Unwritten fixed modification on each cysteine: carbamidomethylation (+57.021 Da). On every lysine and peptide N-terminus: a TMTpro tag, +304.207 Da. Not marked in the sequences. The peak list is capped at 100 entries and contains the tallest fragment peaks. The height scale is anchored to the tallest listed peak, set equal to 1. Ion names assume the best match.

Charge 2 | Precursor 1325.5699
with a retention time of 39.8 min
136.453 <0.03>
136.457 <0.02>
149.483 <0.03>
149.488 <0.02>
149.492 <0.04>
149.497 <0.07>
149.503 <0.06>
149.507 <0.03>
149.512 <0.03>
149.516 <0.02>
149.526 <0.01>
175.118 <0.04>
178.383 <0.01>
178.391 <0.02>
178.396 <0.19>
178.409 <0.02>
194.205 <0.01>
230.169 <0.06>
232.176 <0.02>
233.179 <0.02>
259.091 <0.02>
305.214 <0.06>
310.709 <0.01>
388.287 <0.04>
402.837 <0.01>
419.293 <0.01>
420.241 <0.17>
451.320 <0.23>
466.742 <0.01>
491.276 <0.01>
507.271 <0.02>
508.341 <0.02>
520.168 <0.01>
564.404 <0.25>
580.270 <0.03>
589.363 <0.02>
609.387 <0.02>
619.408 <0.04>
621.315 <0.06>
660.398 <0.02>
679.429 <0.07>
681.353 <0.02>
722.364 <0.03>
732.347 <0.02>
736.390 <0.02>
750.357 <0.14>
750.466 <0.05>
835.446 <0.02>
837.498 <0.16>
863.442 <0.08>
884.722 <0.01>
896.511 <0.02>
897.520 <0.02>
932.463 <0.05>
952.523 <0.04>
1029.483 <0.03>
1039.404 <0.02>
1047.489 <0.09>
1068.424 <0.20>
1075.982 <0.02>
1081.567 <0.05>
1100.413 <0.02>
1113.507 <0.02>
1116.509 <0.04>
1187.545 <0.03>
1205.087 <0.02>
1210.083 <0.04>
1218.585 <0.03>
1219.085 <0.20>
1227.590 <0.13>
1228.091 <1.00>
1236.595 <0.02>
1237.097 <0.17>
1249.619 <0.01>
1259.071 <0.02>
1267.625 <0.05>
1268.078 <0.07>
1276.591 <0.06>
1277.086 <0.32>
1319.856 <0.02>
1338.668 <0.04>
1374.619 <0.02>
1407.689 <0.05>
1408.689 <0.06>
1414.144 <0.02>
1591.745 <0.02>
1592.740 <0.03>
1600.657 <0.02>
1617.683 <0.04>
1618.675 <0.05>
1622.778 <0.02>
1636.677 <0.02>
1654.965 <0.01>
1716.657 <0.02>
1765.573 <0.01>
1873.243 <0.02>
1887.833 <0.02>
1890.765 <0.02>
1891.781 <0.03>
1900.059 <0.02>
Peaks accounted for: 451.32 y1 +K, 564.40 y2 +L, 679.43 y3 +D, 750.47 y4 +A, 837.50 y5 +S, 952.52 y6 +D, 1081.57 y7 +E, 1267.63 y9 +GE, 1338.67 y10 +A, 420.24 b1 +D, 507.27 b2 +S, 621.32 b3 +N, 750.36 b4 +E, 863.44 b5 +L, 1249.62 y9-H2O, 1407.69 y11-H3PO4, 732.35 b4-H2O, 932.46 b6-H3PO4, 1047.49 b7-H3PO4, 722.36 a4, 835.45 a5, 305.21 cleaved tag, 1408.69 y11-H3PO4 iso1
Candidate: DSNELS[Phospho]DS[Phospho]AGEEDSADLK (prob. 0.99)
Calculated mass: 2649.1229 Da; Mass error: +0.9 ppm; Share of listed intensity explained: 31%; Cleavages seen: 14 of 17; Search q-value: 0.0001; Neutral mass: 2649.125 Da; Residues whose order the peaks leave open: S6-S8, G10-E11

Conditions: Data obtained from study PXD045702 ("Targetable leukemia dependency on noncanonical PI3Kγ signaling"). The biological material was derived from Homo sapiens. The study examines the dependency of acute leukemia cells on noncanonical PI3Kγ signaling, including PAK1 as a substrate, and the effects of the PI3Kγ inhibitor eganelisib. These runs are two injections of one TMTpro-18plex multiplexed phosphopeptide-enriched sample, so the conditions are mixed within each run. Experimental condition: extract: phosphopeptide enrichment (Fe-NTA). Protein digestion was performed with trypsin. Mass spectrometer Orbitrap Fusion Lumos, fragmentation HCD.